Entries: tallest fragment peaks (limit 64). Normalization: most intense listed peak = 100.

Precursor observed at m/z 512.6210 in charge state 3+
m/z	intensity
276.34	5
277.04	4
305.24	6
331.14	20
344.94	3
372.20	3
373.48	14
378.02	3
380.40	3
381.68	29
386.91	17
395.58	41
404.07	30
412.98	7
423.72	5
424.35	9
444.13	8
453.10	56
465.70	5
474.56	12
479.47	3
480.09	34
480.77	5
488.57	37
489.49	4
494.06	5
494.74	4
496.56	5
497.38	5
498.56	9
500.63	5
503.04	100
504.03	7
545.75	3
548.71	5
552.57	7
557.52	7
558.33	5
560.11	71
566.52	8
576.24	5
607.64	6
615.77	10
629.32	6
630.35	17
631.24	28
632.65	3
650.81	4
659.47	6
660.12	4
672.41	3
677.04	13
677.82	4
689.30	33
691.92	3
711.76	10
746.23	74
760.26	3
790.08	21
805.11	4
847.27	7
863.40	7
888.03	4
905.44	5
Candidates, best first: {"LYKGNITDAGVVSAK": 0.99}
Chemical formula: C68H114N18O22
Theoretical neutral mass: 1534.8355 Da
Error: +3.7 ppm
Explained intensity: 66%
Cleavages seen: 9 of 14
From protein: Argininosuccinate synthase (argG, A0A2T5IMJ8)
Species: Trichococcus patagoniensis
Order taken from the database: K3-N5, V12-K15
Ion assignments: b2 277.04, y8++ 373.48, b7++ 395.58, y4 404.07, y9++ 424.35, b4-H2O or b8-H2O++ 444.13, b8++ 453.10, b9++ 488.57, y5 503.04, y5 M+1 504.03, y6 560.11, y12++ or b11++ 566.52, b5 576.24, y13++ 630.35, y7 631.24, b6 689.30, y14++ 711.76, y8 746.23, b7 790.08, y9 847.27, b8 905.44

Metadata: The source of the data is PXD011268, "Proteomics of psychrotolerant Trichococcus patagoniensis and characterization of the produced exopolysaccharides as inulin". Species of origin: Trichococcus patagoniensis. Recorded for this sample: strain: DSM 18806T; material: cells; treatment: growth at 0 °C; extract: French press lysate, in-gel tryptic digest; fraction: gel slice c. For digestion, trypsin was used. Instrument: LTQ Orbitrap, CID. Fragment masses are of low resolution, good to about 0.5 m/z.